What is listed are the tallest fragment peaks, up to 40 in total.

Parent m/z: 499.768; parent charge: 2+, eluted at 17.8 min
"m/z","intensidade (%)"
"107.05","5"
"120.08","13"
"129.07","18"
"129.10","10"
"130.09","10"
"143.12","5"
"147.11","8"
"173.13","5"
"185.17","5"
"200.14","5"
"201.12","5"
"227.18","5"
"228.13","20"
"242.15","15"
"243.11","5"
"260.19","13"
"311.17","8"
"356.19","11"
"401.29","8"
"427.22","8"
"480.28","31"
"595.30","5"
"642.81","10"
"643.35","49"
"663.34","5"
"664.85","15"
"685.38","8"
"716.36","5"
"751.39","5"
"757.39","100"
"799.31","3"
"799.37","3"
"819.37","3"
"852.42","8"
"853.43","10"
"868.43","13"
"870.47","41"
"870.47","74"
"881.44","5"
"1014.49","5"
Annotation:
147.11: y1
260.19: y2
480.28: y4
643.35: y5
757.39: y6
870.47: y7
129.07: b2
242.15: b3
356.19: b4
852.42: b8
130.09: y1-17
853.43: y7-17
427.22: y7-17(2+)
200.14: int(LN-28)
228.13: int(LN)
ID: GALNYGYLK
Conf.: 99%
PTMs: none
Calculated mass: 997.5233 Da
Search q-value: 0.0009

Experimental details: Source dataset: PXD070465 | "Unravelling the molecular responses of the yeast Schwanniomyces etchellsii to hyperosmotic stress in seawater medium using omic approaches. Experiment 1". Sample details: organism: Schwanniomyces etchellsii; strain: CECT 11406; material: yeast cells. The protease here was trypsin. The instrument used was TripleTOF 6600+.